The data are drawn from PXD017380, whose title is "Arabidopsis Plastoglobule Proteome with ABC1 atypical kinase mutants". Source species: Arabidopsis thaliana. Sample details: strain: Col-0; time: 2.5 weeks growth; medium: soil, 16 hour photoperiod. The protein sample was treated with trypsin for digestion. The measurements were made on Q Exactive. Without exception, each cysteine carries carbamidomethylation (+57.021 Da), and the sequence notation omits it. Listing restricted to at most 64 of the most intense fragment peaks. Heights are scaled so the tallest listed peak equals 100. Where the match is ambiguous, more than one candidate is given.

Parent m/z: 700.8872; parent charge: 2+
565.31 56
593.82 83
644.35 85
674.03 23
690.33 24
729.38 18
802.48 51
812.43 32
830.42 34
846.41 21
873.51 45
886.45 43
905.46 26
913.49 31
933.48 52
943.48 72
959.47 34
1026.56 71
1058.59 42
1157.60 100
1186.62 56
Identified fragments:
mz,ion
933.48,y8
565.31,y10^2+
1186.62,y11
593.82,y11^2+
644.35,y12^2+
913.49,b9
1026.56,b10
1157.60,b11
Peptide: ITGPVGKEMLMPK
Reliability: about even
Competing matches: LTGPVGKEMLMPK, about even
I/L variants: identical fragment masses.
Precursor neutral mass: 1399.760 Da